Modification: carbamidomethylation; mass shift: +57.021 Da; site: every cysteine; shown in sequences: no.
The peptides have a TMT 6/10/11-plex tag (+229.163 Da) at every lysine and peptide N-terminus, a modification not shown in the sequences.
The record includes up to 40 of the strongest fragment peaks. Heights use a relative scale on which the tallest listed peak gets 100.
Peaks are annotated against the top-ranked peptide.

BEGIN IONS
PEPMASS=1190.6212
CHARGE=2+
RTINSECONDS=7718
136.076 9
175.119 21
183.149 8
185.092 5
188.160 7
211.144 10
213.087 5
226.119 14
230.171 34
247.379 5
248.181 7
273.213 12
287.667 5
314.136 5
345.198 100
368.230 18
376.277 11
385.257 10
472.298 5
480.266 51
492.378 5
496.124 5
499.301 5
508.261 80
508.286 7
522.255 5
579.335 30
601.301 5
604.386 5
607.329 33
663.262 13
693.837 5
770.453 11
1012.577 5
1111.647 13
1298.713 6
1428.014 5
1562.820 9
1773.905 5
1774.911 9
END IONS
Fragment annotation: {"175.119": "y1", "385.257": "y3", "499.301": "y4", "770.453": "y7", "1012.577": "y9", "1111.647": "y10", "1773.905": "y16", "345.198": "b1", "508.261": "b2", "607.329": "b3", "368.230": "y3-NH3", "480.266": "a2", "579.335": "a3", "183.149": "internal PI-CO", "185.092": "internal PD-CO", "211.144": "internal PI", "213.087": "internal PD", "314.136": "internal PDT", "663.262": "internal PDTYAD", "136.076": "imm(Y)", "230.171": "whole tag", "1774.911": "y16+i"}
ID: DYVPDTYADVIEALSNPIR, 0.99
Molecular formula: C104[13C]4H167N24[15N]O35; Monoisotopic mass: 2379.2161 Da; Intensity explained: 80%; Bonds covered: 9 of 18; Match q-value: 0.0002; Order taken from the database: P4-D9, I11-E12, A13-S15, P17-I18

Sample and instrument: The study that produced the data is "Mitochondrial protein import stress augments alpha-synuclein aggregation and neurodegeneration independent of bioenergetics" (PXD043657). Origin (species): Mus musculus. The sample: material: spinal cord, Triton X-100 insoluble fraction; extract: 0.5% Triton X-100 insoluble fraction. The proteins underwent trypsin digestion. The instrument used was Orbitrap Fusion Lumos.